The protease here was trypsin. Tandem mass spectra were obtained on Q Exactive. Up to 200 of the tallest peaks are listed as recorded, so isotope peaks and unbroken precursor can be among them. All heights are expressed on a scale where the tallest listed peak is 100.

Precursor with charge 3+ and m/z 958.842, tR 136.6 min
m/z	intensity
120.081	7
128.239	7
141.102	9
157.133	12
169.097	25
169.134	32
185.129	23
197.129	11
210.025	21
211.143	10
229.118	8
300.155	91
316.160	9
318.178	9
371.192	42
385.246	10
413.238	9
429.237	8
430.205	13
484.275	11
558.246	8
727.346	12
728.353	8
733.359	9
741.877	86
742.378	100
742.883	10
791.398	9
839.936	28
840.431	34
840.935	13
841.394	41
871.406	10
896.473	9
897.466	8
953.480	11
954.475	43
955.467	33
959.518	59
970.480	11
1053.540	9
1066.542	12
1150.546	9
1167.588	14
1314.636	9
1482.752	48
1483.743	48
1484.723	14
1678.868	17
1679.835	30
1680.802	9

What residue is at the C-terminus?
K, lysine.

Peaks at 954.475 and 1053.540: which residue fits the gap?
The difference is 99.065, which corresponds to valine (V), residue mass 99.068.

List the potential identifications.
IADLAGNSEVILPVPAFNVINGGSHAGNK (near certain)

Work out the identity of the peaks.
ion	m/z
y3	318.178
y8	727.346
y9	841.394
y10	954.475
y11	1053.540
y12	1167.588
y13	1314.636
y15	1482.752
y15 2+	741.877
y16 2+	791.398
y17	1678.868
y17 2+	839.936
y18 2+	896.473
y27 3+	897.466
b2	185.129
b3	300.155
b4	413.238
b5	484.275
b8	742.378
b9	871.406
b10	970.480
y12-NH3	1150.546
y15-NH3 2+	733.359
b11-NH3	1066.542
a2	157.133
a4	385.246
internal PA-CO	141.102
internal PA	169.097
internal PV-CO	169.134
internal PV	197.129
internal LP	211.143
internal DL	229.118
internal ADLA	371.192
internal SEVI	429.237
internal PAFN	430.205
imm F	120.081
y8 isotope	728.353
y17 2+ isotope	840.431
y17 2+ 2nd isotope	840.935
y15 isotope	1483.743